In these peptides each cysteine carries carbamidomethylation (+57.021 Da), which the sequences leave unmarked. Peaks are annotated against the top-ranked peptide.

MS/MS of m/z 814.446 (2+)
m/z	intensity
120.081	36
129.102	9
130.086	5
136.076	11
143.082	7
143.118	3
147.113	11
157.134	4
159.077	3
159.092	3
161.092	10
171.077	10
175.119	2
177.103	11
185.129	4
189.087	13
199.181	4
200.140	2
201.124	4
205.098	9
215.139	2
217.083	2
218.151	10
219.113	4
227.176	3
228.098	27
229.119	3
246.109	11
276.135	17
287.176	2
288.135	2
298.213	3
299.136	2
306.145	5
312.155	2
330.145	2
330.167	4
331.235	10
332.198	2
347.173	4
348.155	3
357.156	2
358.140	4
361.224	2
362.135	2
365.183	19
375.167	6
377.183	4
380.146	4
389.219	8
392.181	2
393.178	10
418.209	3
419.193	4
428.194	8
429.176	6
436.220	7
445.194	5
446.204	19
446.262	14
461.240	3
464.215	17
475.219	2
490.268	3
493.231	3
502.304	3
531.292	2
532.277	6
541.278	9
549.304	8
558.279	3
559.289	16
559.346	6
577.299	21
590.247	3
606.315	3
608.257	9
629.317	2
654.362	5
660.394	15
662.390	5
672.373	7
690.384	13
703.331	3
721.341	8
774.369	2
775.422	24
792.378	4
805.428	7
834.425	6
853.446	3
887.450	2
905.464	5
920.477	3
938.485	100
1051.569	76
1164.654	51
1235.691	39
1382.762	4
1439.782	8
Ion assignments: 147.113 is y1, 218.151 is y2, 331.235 is y3, 446.262 is y4, 559.346 is y5, 660.394 is y6, 775.422 is y7, 938.485 is y8, 1051.569 is y9, 1164.654 is y10, 1235.691 is y11, 1382.762 is y12, 1439.782 is y13, 189.087 is b2, 246.109 is b3, 393.178 is b4, 464.215 is b5, 577.299 is b6, 690.384 is b7, 853.446 is b8, 129.102 is y1-H2O, 130.086 is y1-NH3, 200.140 is y2-H2O, 201.124 is y2-NH3, 920.477 is y8-H2O, 171.077 is b2-H2O, 228.098 is b3-H2O, 375.167 is b4-H2O, 446.204 is b5-H2O, 559.289 is b6-H2O, 672.373 is b7-H2O, 161.092 is a2, 365.183 is a4, 436.220 is a5, 549.304 is a6, 662.390 is a7, 805.428 is precursor-H2O++, 157.134 is internal AL-CO, 159.077 is internal TG, 177.103 is internal GF-CO, 185.129 is internal AL, 199.181 is internal LI-CO, 205.098 is internal GF, 215.139 is internal TL, 217.083 is internal DT, 219.113 is internal FA, 227.176 is internal LI, 229.119 is internal LD, 276.135 is internal GFA, 288.135 is internal TGF-H2O, 298.213 is internal ALI, 306.145 is internal TGF, 312.155 is internal DTL-H2O, 330.167 is internal DTL, 332.198 is internal FAL, 362.135 is internal YDT-H2O, 377.183 is internal TGFA, 380.146 is internal YDT, 389.219 is internal GFAL, 392.181 is internal IYD, 445.194 is internal DTLD, 493.231 is internal IYDT, 120.081 is Imm-F, 136.076 is Imm-Y
Peptide call: STGFALIYDTLDLAK 0.99
Molecular formula: C75H118N16O24 | Calculated monoisotopic mass: 1626.8505 Da | Explained intensity: 85% | Bond coverage: 13 of 14 | Source protein: 40S ribosomal protein S24 (RpS24, Q6PUF7) | Location: 70-84 | Taxon: Bombyx mori

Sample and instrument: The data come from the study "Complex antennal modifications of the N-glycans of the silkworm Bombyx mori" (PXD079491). Source species: Bombyx mori. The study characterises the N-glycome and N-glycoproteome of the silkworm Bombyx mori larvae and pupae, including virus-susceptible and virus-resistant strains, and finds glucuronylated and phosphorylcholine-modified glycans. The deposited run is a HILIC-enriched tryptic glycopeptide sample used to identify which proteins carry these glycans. Sample conditions: extract: HILIC glycopeptide enrichment, trypsin in-solution digest. The digest was prepared with trypsin. Spectra were acquired by HCD fragmentation; the instrument was Q Exactive HF.